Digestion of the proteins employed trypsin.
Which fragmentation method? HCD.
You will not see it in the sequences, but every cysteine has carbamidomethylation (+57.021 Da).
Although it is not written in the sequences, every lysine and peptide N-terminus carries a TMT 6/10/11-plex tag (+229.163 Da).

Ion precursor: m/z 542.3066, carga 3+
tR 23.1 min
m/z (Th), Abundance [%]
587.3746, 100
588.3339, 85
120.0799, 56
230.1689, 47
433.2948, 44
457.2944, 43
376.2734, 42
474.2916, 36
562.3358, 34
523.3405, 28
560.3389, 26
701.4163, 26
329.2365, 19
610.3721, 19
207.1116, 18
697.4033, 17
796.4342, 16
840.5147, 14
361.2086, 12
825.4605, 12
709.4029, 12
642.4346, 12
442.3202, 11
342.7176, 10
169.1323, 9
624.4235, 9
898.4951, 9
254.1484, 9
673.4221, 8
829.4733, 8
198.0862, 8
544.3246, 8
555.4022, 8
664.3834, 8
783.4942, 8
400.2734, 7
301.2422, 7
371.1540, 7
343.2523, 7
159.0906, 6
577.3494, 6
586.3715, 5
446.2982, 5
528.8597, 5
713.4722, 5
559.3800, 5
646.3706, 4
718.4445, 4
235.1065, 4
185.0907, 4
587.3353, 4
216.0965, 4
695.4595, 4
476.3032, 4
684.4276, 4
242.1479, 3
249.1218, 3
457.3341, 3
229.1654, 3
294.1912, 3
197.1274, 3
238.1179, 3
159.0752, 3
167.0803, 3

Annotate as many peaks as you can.
376.2734  y1 +K
433.2948  y2 +G
562.3358  y3 +E
709.4029  y4 +F
796.4342  y5 +S
329.2365  b1 +V
400.2734  b2 +A
457.2944  b3 +G
588.3339  b4 +M
701.4163  b5 +L
829.4733  b6 +Q
544.3246  y3-18
898.4951  b7-18
301.2422  a1
560.3389  a4
673.4221  a5
198.0862  int QS-18
207.1116  int SF-28
216.0965  int QS
235.1065  int SF
242.1479  int LQ
120.0799  immonium F
230.1689  whole tag

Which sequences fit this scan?
VAGMLQSFEGK (confidence 99%)

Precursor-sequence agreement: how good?
Computed m/z 542.3093, giving -4.9 ppm error.

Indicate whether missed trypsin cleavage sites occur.
None present.